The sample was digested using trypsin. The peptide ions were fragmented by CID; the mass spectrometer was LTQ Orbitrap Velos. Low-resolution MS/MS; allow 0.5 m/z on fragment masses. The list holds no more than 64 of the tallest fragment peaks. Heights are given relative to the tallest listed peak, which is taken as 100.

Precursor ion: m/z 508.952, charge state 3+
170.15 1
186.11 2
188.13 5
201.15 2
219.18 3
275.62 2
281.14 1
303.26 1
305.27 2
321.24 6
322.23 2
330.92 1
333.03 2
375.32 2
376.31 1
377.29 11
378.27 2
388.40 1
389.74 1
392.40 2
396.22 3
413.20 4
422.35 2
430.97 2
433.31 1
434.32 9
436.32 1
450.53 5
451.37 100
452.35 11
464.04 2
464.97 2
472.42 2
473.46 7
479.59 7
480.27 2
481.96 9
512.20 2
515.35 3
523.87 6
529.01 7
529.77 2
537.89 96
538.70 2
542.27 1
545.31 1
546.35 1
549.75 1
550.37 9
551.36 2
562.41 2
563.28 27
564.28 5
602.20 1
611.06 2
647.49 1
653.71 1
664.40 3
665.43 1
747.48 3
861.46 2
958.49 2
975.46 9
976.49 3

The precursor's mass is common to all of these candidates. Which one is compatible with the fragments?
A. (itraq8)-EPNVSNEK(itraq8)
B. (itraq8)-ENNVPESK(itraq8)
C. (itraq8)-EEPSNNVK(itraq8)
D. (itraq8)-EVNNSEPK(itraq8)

Which one? C, (itraq8)-EEPSNNVK(itraq8). Matched b and y fragment ions: 3 for A, 4 for B, 14 for C and 4 for D.

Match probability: 0.99
Fragment matches:
y1: 451.37
y2: 550.37
y3: 664.40
y6++: 481.96
b2: 563.28
b4: 747.48
b5: 861.46
b6: 975.46
b7++: 537.89
b5-H2O++: 422.35
b1 or y1-NH3: 434.32
y1 isotope: 452.35
y2 isotope: 551.36
b2 isotope: 564.28
y3 isotope: 665.43
b6 isotope: 976.49